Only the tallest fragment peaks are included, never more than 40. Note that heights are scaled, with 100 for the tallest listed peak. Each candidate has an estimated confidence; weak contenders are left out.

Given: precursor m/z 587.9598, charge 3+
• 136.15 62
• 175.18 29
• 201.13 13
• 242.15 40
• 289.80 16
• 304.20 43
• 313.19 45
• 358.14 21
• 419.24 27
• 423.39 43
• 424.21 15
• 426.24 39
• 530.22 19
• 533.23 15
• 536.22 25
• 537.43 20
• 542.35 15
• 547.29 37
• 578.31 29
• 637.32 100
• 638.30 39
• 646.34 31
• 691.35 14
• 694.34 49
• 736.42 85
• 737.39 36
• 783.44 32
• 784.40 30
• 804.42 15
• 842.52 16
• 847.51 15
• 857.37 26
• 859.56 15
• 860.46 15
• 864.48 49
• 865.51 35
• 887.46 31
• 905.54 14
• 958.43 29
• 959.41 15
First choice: C(+125.05)VLHLLTYFQDER
ID confidence: 0.99
Molecular formula: C80H120N20O23S | Precursor error: +1.1 ppm | Explained intensity: 37% | Bonds covered: 9 of 12 | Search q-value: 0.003
Fragment matches: {"immonium Y": 136.15, "y1": 175.18, "a1": 201.13, "b4++": 289.80, "y2": 304.20, "y3": 419.24, "y4-NH3": 530.22, "y8++": 536.22, "y4": 547.29, "b4": 578.31, "b5": 691.35, "y5": 694.34, "b6": 804.42, "y6": 857.37, "b7": 905.54, "y7": 958.43, "y7 isotope": 959.41}

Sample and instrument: Species listed for the study: Homo sapiens and Mus musculus. Recorded for this sample: extract: in-gel tryptic digest. Proteolysis was carried out with trypsin. Spectra from Orbitrap Fusion Lumos, fragmentation method HCD. Low-resolution MS/MS; allow 0.5 m/z on fragment masses.